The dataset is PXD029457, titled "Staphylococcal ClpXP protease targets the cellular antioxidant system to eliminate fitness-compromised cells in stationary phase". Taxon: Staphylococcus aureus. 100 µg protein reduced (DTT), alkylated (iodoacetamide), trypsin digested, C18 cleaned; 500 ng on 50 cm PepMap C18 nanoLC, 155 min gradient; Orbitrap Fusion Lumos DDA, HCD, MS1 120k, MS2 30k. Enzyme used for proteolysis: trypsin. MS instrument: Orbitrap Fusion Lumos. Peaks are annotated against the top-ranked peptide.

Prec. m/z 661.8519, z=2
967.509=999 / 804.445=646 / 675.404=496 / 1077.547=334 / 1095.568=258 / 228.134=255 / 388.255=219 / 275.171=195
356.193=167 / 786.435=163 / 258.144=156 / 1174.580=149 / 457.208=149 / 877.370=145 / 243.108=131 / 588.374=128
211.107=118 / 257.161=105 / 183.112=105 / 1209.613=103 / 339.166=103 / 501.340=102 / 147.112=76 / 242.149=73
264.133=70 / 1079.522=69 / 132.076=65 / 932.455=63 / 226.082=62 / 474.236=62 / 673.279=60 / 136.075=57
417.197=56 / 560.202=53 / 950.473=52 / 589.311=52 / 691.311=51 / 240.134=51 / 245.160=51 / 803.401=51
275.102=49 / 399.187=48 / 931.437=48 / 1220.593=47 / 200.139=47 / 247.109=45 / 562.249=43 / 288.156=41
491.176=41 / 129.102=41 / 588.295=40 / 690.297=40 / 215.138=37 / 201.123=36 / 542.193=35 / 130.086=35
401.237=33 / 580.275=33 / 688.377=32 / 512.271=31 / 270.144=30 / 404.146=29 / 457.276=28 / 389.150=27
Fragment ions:
- y1 +K, 147.112
- y2 +Q, 275.171
- y3 +I, 388.255
- y4 +L, 501.340
- y5 +S, 588.374
- y6 +S, 675.404
- y7 +E, 804.445
- y8 +Y, 967.509
- y9 +Q, 1095.568
- y10 +N, 1209.613
- b2 +LN, 228.134
- b3 +Q, 356.193
- y1-H2O, 129.102
- y1-NH3, 130.086
- y2-H2O, 257.161
- y2-NH3, 258.144
- y7-H2O, 786.435
- b2-NH3, 211.107
- b3-NH3, 339.166
- a2, 200.139
- int. SL-H2O, 183.112
- int. SL, 201.123
- int. IQ, 242.149
- int. NQ, 243.108
- int. SSL-H2O, 270.144
- int. SSL, 288.156
- int. SSLI, 401.237
- int. ESSL, 417.197
- Imm-Y, 136.075
Best candidate: LNQYESSLIQK
Confidence: near certain, 99%
Could also be: n/a
Modified residues: none
Molecular formula: C58H95N15O20
Monoisotopic mass: 1321.6878 Da
Error: +1.1 ppm
Explained intensity: 69%
Bond coverage: 10 of 10
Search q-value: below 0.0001
Observed mass: 1321.689 Da